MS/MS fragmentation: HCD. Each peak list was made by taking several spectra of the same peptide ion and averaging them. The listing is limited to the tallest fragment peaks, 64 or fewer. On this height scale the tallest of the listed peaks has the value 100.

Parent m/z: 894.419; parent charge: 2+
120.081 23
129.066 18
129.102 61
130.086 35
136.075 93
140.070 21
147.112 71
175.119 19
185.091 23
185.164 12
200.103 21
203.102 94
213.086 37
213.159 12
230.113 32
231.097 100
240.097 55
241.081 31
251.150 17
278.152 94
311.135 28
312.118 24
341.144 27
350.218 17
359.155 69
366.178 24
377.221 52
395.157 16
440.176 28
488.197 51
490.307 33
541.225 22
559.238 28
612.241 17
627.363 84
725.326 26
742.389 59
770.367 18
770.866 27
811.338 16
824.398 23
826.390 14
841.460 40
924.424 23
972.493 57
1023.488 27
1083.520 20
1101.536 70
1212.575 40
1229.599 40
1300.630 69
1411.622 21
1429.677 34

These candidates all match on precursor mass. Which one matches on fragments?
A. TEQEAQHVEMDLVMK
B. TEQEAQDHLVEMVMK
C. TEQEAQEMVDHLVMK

Option C, TEQEAQEMVDHLVMK.

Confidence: 99%
Matched peaks: [(147.112, "y1"), (278.152, "y2"), (377.221, "y3"), (490.307, "y4"), (627.363, "y5"), (742.389, "y6"), (841.460, "y7"), (972.493, "y8"), (1101.536, "y9"), (1229.599, "y10"), (1300.630, "y11"), (1429.677, "y12"), (231.097, "b2"), (359.155, "b3"), (488.197, "b4"), (559.238, "b5"), (1411.622, "b12"), (129.102, "y1-H2O"), (130.086, "y1-NH3"), (1083.520, "y9-H2O"), (1212.575, "y10-NH3"), (770.367, "y13-H2O++"), (770.866, "y13-NH3++"), (213.086, "b2-H2O"), (341.144, "b3-H2O"), (541.225, "b5-H2O"), (203.102, "a2"), (185.164, "int LV-CO"), (200.103, "int AQ"), (213.159, "int LV"), (251.150, "int HL"), (350.218, "int HLV"), (366.178, "int DHL")]